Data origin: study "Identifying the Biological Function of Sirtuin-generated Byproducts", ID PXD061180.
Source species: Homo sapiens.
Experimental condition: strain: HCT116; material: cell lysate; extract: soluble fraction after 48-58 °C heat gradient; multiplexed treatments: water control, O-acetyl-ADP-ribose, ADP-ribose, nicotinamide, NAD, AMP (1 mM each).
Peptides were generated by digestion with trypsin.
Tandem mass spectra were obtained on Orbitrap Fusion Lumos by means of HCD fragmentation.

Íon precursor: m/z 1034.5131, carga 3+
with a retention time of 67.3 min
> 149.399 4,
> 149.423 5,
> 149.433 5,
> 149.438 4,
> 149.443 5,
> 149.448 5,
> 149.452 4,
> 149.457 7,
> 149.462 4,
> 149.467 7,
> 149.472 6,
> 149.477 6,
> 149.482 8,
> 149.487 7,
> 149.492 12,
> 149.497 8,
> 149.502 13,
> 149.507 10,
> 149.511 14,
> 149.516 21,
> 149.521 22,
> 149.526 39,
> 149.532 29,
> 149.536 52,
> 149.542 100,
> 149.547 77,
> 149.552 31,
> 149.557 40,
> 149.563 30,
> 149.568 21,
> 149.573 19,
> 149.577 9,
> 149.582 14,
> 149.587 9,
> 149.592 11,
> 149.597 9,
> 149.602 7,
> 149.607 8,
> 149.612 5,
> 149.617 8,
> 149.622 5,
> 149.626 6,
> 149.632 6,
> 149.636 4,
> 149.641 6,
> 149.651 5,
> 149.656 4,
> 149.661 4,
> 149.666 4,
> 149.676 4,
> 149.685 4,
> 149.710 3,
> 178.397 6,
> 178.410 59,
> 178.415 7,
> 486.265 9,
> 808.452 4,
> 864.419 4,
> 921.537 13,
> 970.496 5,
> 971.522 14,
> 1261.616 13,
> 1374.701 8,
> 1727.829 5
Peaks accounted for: none made
Candidates: none found
Precursor neutral mass: 3100.517 Da